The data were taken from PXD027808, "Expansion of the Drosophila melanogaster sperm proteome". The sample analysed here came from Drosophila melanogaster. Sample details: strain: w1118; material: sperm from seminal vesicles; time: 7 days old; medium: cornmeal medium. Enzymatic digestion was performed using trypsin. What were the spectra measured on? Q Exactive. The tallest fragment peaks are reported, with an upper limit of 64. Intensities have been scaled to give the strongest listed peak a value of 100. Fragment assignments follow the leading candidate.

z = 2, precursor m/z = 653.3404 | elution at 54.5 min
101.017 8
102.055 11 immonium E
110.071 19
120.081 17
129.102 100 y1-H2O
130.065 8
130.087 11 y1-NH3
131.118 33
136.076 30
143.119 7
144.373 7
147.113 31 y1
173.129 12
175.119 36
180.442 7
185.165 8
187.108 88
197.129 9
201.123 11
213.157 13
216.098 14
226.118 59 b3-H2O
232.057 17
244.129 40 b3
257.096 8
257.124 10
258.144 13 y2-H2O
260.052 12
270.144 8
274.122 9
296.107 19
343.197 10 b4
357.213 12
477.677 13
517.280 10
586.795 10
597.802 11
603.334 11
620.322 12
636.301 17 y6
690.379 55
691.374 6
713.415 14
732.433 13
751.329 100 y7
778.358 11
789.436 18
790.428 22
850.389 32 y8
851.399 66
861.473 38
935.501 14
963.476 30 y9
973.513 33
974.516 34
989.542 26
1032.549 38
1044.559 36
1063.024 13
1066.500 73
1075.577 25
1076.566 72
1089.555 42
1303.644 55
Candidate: GSVVLVN[Deamidated]AMSAEK
ID confidence: very high
Modifications: deamidation on N7
Precursor mass error: +1.3 ppm
Matched intensity: 28%
Bond coverage: 6 of 12